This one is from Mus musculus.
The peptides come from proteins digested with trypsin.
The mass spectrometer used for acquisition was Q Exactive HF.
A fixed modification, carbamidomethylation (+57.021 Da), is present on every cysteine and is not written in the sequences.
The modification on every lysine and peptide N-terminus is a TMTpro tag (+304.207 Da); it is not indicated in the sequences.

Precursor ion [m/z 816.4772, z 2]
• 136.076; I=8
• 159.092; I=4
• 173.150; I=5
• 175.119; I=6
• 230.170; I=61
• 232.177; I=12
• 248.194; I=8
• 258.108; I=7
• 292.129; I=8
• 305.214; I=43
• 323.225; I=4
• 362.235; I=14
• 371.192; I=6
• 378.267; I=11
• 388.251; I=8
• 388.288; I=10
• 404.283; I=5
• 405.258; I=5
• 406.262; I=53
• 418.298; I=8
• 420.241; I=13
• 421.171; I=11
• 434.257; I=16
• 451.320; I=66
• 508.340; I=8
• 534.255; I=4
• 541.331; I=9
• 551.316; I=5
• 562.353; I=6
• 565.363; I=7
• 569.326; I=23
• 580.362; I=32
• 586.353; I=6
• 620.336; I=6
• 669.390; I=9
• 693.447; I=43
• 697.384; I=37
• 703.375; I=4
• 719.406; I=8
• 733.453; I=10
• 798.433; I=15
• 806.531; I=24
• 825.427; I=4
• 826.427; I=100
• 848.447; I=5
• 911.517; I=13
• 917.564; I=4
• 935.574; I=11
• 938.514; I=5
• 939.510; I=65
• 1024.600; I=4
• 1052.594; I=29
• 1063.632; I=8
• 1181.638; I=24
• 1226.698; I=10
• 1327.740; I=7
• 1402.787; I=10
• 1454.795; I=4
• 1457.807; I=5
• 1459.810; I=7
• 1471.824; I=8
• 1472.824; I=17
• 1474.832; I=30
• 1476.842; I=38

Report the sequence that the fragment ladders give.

The precursor sits at m/z 816.4772 with charge 2+, so the neutral mass is 1630.940 Da.

y series (read from the C-terminus; start 19.018, water plus a proton):
y1 451.320: +432.302 = K(+304.21)
y2 580.362: +129.042 = E
y3 693.447: +113.085 = L/I
y4 806.531: +113.084 = L/I
y5 935.574: +129.043 = E
y6 1063.632: +128.058 = Q
y7 1226.698: +163.066 = Y
Difference between MH+ and the last y ion: 405.25 = T with the terminal +304.21

b fragments, read from the N-terminus, starting with one proton (1.007):
b1 406.262: +405.255 = T with the terminal +304.21
b2 569.326: +163.064 = Y
b3 697.384: +128.058 = Q
b4 826.427: +129.043 = E
b5 939.510: +113.083 = L/I
b6 1052.594: +113.084 = L/I
b7 1181.638: +129.044 = E
Final b -> MH+ less water: 432.30 = K(+304.21)

The sequence assigned to this spectrum is TYQEILEK, and its computed mass is 1630.943 Da. Caveat: nothing in these steps tells L from I.

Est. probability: 0.99
Explained peaks:
136.076  imm(Y)
258.108  int QE
292.129  int YQ
305.214  whole tag
371.192  int QEI
378.267  a1
406.262  b1
421.171  int YQE
451.320  y1
534.255  int YQEI
541.331  a2
551.316  b2-H2O
562.353  y2-H2O
569.326  b2
580.362  y2
669.390  a3
693.447  y3
697.384  b3
798.433  a4
806.531  y4
826.427  b4
911.517  a5
917.564  y5-H2O
935.574  y5
939.510  b5
1024.600  a6
1052.594  b6
1063.632  y6
1181.638  b7
1226.698  y7